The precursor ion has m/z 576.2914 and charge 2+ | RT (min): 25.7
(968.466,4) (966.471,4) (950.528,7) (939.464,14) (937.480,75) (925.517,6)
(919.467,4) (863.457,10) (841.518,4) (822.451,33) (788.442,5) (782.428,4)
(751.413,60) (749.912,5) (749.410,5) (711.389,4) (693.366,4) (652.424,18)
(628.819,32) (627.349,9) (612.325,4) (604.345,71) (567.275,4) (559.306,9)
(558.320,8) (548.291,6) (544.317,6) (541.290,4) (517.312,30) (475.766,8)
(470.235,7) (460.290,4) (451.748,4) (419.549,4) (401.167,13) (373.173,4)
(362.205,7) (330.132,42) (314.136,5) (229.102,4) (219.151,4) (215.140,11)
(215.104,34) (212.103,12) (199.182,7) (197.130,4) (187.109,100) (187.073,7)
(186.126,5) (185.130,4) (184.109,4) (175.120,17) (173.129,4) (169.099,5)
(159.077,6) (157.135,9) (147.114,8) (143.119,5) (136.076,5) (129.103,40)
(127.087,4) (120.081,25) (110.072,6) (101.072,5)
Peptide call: DVDAFSGATIR (confidence 99%)
PTMs: none; Molecular formula: C49H78N14O18; Calculated monoisotopic mass: 1150.5619 Da; Error: +5.5 ppm; Explained intensity: 61%; Cleavages seen: 7 of 10; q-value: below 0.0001; Source protein: Chemotaxis protein CheA (C3Y92_11455, A0A4V0YQX3); Precursor neutral mass: 1150.568 Da
Labelled peaks:
* 175.120 = y1
* 460.290 = y4
* 517.312 = y5
* 604.345 = y6
* 751.413 = y7
* 822.451 = y8
* 937.480 = y9
* 215.104 = b2
* 330.132 = b3
* 401.167 = b4
* 919.467 = y9-H2O
* 187.109 = a2
* 373.173 = a4
* 159.077 = internal DA-CO
* 187.073 = internal DA
* 197.130 = internal TI-H2O
* 215.140 = internal TI
* 120.081 = Imm-F

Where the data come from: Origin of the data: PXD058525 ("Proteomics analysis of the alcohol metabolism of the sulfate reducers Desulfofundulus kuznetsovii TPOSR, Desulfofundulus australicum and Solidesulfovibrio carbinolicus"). Conditions of this sample: material: cells; genotype: wild type; treatment: electron donor: methanol; dose: 20 mM; medium: sulfate basal medium with cobalt and vitamin B12; time: mid-exponential phase. Proteins were cut into peptides with trypsin. Measured on Orbitrap Exploris 480 (HCD).